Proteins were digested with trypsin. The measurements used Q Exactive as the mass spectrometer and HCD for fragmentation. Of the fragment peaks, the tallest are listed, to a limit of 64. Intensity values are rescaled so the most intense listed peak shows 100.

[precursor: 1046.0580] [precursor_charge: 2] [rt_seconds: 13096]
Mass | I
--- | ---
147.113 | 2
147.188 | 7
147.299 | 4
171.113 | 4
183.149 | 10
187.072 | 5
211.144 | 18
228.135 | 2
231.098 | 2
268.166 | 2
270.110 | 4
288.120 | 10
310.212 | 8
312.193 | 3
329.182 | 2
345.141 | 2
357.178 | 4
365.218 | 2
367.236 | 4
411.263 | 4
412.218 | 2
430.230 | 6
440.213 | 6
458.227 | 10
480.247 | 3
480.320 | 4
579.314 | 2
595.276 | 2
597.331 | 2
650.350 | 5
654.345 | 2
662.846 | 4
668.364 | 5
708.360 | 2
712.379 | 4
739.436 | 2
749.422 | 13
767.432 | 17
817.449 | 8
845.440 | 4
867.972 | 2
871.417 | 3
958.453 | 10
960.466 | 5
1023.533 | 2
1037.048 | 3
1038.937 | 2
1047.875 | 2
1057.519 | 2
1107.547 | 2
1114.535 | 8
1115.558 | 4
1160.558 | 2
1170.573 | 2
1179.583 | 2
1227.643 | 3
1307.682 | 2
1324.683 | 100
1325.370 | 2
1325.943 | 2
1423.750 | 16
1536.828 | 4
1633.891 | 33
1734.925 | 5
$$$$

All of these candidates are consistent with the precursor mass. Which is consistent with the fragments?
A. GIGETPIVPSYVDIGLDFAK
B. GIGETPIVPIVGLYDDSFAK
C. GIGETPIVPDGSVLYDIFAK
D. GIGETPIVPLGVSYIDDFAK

Selected: D, GIGETPIVPLGVSYIDDFAK. Matched b and y fragment ions: 20 for A, 20 for B, 18 for C and 24 for D.

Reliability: confident, 99%
Annotation:
147.113,y1
365.218,y3
480.247,y4
595.276,y5
708.360,y6
871.417,y7
958.453,y8
1057.519,y9
1114.535,y10
1324.683,y12
662.846,y12^2+
1423.750,y13
712.379,y13^2+
1536.828,y14
1633.891,y15
817.449,y15^2+
1734.925,y16
867.972,y16^2+
171.113,b2
228.135,b3
357.178,b4
458.227,b5
668.364,b7
767.432,b8
440.213,b5-H2O
650.350,b7-H2O
749.422,b8-H2O
329.182,a4
430.230,a5
739.436,a8
1037.048,prec-H2O^2+
183.149,PI-CO internal
187.072,GE internal
211.144,PI internal
231.098,ET internal
268.166,PLG internal
270.110,GET-H2O internal
288.120,GET internal
310.212,PIV internal
312.193,TPI internal
367.236,VPLG internal
411.263,TPIV internal